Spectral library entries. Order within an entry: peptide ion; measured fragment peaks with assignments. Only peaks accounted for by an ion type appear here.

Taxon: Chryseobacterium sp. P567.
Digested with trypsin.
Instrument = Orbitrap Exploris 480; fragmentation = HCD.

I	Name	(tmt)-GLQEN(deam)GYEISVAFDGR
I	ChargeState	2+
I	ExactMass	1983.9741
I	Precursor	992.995
m/z	abundance	Ion
232.140	1000	y2
772.403	664	b5
1213.585	426	y11
230.170	291	intact tag
400.275	231	b2
657.378	217	b4
287.191	180	b1
528.334	172	b3
372.281	141	a2
1121.528	137	b8
175.119	131	y1
984.488	122	p-NH3^2
829.422	112	b6
1328.614	87	y12
136.076	85	immonium Y
864.456	83	y8
629.380	81	a4
565.274	80	y5
158.092	80	y1-NH3
1235.618	68	b9 isotope
215.113	66	y2-NH3
751.377	65	y7
330.140	59	y3-NH3
500.340	58	a3
1234.613	52	b9
1311.591	45	y12-NH3
494.235	45	y4
548.245	44	y5-NH3
120.080	43	immonium F
347.168	42	y3
1094.532	41	a8 isotope
259.197	39	a1
112.087	37	immonium R-NH3
1321.653	36	b10
1303.637	32	b10-H2O
1093.536	30	a8
//
Confidence: 99%

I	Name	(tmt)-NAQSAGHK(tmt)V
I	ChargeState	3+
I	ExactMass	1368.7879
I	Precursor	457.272
m/z	abundance	Ion
230.170	1000	intact tag
306.705	587	y3^2
758.399	434	b6
630.341	347	b4
543.309	331	b3
110.071	321	immonium H
335.216	258	y4^2
415.250	194	b2
701.378	185	b5
344.214	185	b1
451.266	168	p-H2O^3
669.424	167	y4
513.799	119	y8^2
414.251	113	y6^2
827.491	89	y6
740.462	79	y5
673.382	78	a5
515.313	70	a3
683.365	60	b5-H2O
370.735	60	y5^2
741.370	60	b6-NH3
387.255	52	a2
469.766	51	y7-NH3^2
//
Confidence: 95%

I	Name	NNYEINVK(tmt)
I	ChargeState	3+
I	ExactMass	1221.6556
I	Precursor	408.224
m/z	abundance	Ion
376.275	1000	y1
229.093	267	b2
136.075	247	immonium Y
230.170	242	intact tag
475.344	200	y2
392.156	182	b3
572.360	167	y3-NH3
375.129	101	b3-NH3
521.197	97	b4
589.386	95	y3
293.113	74	int. YE
212.066	74	b2-NH3
504.172	48	b4-NH3
406.197	47	int. YEI
265.118	38	int. YE-CO
359.249	25	y1-NH3
250.118	23	int. NY-CO
278.113	21	int. NY
201.097	21	a2
685.445	20	y4-NH3
//
Confidence: 90%

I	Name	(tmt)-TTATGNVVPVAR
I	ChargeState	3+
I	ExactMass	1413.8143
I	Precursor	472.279
m/z	abundance	Ion
442.277	1000	y4
775.414	694	b6
541.346	238	y5
661.372	236	b5
503.303	192	b3
175.119	176	y1
604.351	169	b4
221.642	150	y4^2
169.133	132	int. VP-CO
874.482	127	b7
747.419	110	a6
425.251	86	y4-NH3
197.128	84	int. VP
432.266	77	b2
172.072	67	int. GN
345.224	66	y3
846.487	61	a7
229.129	60	y2-NH3
230.170	56	intact tag
640.414	53	y6
246.156	51	y2
268.166	45	int. PVA
331.218	43	b1
273.119	33	int. TGN
475.308	28	a3
158.092	28	y1-NH3
643.361	25	b5-H2O
757.404	23	b6-H2O
586.340	22	b4-H2O
328.198	21	y3-NH3
424.267	20	y4-H2O
524.317	16	y5-NH3
857.456	15	b7-NH3
576.358	15	a4
485.291	15	b3-H2O
754.455	14	y7
414.256	14	b2-H2O
159.077	14	int. TG
811.478	13	y8
//
Confidence: 99%